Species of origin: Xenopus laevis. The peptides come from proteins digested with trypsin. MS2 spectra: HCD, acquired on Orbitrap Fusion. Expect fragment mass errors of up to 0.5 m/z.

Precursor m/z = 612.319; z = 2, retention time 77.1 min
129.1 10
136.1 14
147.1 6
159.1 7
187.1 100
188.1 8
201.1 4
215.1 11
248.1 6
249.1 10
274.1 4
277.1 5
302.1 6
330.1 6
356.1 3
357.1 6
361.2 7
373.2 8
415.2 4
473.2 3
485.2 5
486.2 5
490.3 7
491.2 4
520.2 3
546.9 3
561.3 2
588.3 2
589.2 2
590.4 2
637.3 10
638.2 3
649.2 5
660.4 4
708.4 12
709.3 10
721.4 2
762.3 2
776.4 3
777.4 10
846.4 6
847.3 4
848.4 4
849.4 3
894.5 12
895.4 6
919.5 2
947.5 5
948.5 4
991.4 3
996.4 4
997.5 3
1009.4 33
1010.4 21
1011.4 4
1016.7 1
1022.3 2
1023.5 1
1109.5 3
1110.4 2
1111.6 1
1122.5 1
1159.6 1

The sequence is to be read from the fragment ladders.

Charge 2+ and m/z 612.319 put the neutral mass of the precursor at 1222.623 Da.

Start at 19.018 (water plus a proton) and follow the y series from the C-terminus:
y1 147.1: +128.1 = K/Q
y2 248.1: +101.0 = T
y3 361.2: +113.1 = L/I
y4 490.3: +129.1 = E
y5 637.3: +147.0 = F
y6 708.4: +71.1 = A
y7 894.5: +186.1 = W
y8 1009.4: +114.9 = D
y9 1122.5: +113.1 = L/I
MH+ minus the last y ion: 101.1 = T

b series, read from the N-terminus, beginning at a proton (1.007):
b2 215.1: +214.1 = a gap, perhaps D + V, or L/I + T
b3 330.1: +115.0 = D

Matched to TIDWAFELTK, 1222.623 Da calc. These steps cannot tell L from I or K from Q.

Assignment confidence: 99%
Fragment ions:
187.1 → a2
1009.4 → y8
1010.4 → y8 13C
708.4 → y6
894.5 → y7
215.1 → b2
637.3 → y5
129.1 → y1-H2O
159.1 → immonium W
361.2 → y3
490.3 → y4
330.1 → b3
302.1 → a3
147.1 → y1
248.1 → y2
895.4 → y7 13C
638.2 → y5 13C
473.2 → y4-NH3
991.4 → y8-H2O
1122.5 → y9